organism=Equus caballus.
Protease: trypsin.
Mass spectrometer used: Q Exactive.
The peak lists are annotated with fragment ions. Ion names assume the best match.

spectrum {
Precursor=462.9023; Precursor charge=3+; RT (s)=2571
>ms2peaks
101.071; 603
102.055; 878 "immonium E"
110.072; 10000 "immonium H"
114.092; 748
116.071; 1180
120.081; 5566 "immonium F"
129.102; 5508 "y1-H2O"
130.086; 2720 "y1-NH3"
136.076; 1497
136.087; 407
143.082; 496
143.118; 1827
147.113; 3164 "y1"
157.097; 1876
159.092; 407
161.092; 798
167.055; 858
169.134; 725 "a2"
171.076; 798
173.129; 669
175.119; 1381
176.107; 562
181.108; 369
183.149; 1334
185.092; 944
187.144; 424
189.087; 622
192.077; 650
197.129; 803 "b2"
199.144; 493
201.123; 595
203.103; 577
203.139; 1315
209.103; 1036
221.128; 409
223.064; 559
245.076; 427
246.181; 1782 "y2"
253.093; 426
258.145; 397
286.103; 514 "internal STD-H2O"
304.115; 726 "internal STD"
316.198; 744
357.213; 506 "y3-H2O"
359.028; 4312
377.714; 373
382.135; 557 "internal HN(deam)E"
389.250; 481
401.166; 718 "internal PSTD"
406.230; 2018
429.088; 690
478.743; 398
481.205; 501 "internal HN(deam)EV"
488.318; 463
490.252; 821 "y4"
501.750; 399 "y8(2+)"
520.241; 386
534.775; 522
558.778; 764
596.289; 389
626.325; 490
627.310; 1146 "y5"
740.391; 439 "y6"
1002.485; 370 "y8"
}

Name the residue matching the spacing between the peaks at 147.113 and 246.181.
With a residue mass of 99.068, valine (V) matches the gap of 99.068.

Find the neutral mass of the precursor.
The expression (m/z − 1.00728) × 3 evaluates to 1385.685 Da.

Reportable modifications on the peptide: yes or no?
Yes. Mods: deamidation on N9.

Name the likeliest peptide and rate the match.
VPSTDFLHN(deam)EVK (confident)

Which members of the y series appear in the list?
y1, y2, y4, y5, y6 and y8.

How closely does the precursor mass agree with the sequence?
Against the calculated m/z of 462.9015, the error is +1.7 ppm.

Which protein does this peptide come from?
SMB domain-containing protein (F6VTD3), residues 297 to 308.

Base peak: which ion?
The ion at m/z 110.072 is immonium H, corresponding to the immonium ion of histidine.